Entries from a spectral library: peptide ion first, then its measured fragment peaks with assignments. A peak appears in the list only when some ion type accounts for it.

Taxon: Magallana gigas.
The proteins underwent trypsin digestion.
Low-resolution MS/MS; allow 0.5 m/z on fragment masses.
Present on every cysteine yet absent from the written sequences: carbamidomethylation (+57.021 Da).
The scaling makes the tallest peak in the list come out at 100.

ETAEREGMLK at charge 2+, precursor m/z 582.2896
```
999.3 | 3 (b9-H2O+)
904.3 | 5 (b8+)
886.3 | 3 (b8-H2O+)
733.4 | 2 (y6+)
716.2 | 3 (b6+)
573.3 | 100 (precursor-H2O++)
517.9 | 9 (y9++)
467.4 | 2 (y8++)
448.2 | 3 (y4+)
```
Conf.: near certain

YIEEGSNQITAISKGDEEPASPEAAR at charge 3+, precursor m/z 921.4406
```
1319.7 | 12 (b12+)
1243.9 | 100 (y24++)
1228.6 | 13 (y12+)
1179.3 | 63 (y23++)
1114.5 | 26 (y22++)
1110.7 | 10 (b21++)
1042.8 | 14 (y20++)
983.2 | 25 (b18++)
865.2 | 34 (y17++)
854.3 | 10 (b16++)
829.6 | 38 (y24+++)
814.6 | 15 (y16++)
799.5 | 22 (y8+ isotope)
798.5 | 67 (y8+)
779.0 | 13 (y15++)
722.6 | 53 (y14++)
630.4 | 11 (y6+)
```
Conf.: near certain